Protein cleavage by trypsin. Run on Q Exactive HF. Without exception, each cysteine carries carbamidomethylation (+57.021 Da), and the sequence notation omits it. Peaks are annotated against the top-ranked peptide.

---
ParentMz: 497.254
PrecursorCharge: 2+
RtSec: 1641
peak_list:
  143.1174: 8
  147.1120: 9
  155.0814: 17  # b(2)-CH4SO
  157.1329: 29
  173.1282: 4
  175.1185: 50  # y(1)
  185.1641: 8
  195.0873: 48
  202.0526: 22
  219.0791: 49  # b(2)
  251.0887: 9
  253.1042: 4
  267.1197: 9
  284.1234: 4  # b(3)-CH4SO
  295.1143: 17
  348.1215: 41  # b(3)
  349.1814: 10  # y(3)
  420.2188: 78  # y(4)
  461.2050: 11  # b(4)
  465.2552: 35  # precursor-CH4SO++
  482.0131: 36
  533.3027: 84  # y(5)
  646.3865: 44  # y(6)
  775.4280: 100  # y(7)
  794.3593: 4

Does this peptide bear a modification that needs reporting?
Yep: oxidation on M2.

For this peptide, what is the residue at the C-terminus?
Arginine, i.e. R.

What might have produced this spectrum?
{"AM[Oxidation]ELIASSR": 0.99}

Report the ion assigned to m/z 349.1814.
The peak at m/z 349.1814 is y(3): the last 3 residues (SSR), charge 1+.

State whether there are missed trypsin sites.
No, none.

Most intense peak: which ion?
You are looking at y(7) at m/z 775.4280, which corresponds to the last 7 residues (ELIASSR), charge 1+.

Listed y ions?
y1, y3, y4, y5, y6 and y7.